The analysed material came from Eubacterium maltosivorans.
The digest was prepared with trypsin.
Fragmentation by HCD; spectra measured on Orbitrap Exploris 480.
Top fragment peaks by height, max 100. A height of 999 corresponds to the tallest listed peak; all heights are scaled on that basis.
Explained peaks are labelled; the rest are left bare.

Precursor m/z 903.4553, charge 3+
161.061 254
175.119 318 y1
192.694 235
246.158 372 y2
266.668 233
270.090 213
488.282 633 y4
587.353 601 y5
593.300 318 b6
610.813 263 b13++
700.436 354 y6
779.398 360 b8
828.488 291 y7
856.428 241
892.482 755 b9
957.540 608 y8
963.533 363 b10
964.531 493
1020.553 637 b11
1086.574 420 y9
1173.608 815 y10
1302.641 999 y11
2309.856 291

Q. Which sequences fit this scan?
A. IGEGHVSVIAGPCSVESEEQIVEIAR
ID confidence: 0.99

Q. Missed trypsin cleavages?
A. No missed cleavages.

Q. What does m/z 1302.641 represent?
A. m/z 1302.641 corresponds to y11, i.e. the last 11 residues (ESEEQIVEIAR), charge 1+.

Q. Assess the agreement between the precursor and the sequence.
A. m/z calculated: 903.4568. Resulting error: -1.7 ppm.